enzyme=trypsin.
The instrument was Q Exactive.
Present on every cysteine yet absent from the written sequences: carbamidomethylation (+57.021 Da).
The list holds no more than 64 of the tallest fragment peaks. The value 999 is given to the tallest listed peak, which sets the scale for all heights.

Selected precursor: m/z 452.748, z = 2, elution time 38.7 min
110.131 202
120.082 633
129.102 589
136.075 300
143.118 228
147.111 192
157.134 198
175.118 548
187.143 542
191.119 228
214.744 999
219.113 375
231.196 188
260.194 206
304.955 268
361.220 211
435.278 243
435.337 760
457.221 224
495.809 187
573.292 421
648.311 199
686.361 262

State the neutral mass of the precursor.
903.481 Da, which is the difference m/z − 1.00728 multiplied by 2.

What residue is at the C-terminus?
Arginine (R).

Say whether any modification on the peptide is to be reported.
None.

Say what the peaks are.
175.118 → y1
361.220 → y3
573.292 → y5
219.113 → b2
191.119 → a2
120.082 → F immonium

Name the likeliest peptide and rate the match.
FALPDVSR [confident, 98%]

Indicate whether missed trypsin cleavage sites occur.
No missed cleavages.

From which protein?
Transcriptional regulator FurA (furA, P9WN87), residues 46 to 53.

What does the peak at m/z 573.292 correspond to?
m/z 573.292: y5, the last 5 residues (PDVSR), charge 1+.